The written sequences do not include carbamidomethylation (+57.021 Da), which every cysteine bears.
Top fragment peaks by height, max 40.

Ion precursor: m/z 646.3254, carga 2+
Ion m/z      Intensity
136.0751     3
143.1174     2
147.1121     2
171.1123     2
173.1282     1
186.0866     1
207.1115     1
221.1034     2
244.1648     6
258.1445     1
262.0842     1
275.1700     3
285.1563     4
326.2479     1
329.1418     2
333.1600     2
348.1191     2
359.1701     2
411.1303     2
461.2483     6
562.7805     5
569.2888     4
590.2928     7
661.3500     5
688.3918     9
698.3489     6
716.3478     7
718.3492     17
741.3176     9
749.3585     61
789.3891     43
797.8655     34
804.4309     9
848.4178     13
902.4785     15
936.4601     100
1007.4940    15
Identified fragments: 936.4601 y7, 789.3891 y6, 718.3492 y5, 1007.4940 y8, 590.2928 y4, 461.2483 y3, 285.1563 b3, 275.1700 y2, 143.1174 a2, 171.1123 b2, 147.1121 y1, 258.1445 y2-NH3, 186.0866 AN internal
Peptide: VANAFAQEWQK
Posterior probability: 99%
Mass error: +0.4 ppm
Matched intensity: 50%
Bond coverage: 9 of 10
Observed mass: 1290.636 Da
Order not fixed by the main ion series: V1-A2

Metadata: The protease used was trypsin. Run on Q Exactive.